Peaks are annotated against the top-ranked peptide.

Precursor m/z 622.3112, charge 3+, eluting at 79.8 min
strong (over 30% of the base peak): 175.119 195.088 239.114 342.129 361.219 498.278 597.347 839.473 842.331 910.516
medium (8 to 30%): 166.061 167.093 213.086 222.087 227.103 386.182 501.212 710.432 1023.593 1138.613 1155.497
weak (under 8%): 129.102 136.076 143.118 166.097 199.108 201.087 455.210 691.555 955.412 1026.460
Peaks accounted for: 175.119 is y1; 199.108 is internal PE-CO; 201.087 is internal AE; 213.086 is internal DP; 227.103 is internal PE; 239.114 is b2; 342.129 is internal DPE; 361.219 is y3; 386.182 is b3; 455.210 is internal PEDL; 498.278 is y4; 501.212 is b4; 597.347 is y5; 710.432 is y6; 839.473 is y7; 842.331 is b7; 910.516 is y8; 955.412 is b8; 1023.593 is y9; 1026.460 is b9; 1138.613 is y10; 1155.497 is b10
Plausible peptides:
* THFDPEDLAELVHSVR [99%]
Modified residues: none | Molecular formula: C82H125N23O27 | Monoisotopic mass: 1863.9115 Da | Precursor mass error: +0.1 ppm | Intensity explained: 85% | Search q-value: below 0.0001 | Neutral mass: 1863.912 Da

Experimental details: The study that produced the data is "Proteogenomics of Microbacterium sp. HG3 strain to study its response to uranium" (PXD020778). Origin (species): Microbacterium sp. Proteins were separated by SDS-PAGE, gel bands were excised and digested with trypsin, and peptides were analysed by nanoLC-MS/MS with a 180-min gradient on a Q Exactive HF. Sample conditions: strain: HG3. Digested with trypsin. Measurements were performed with Q Exactive HF as the instrument.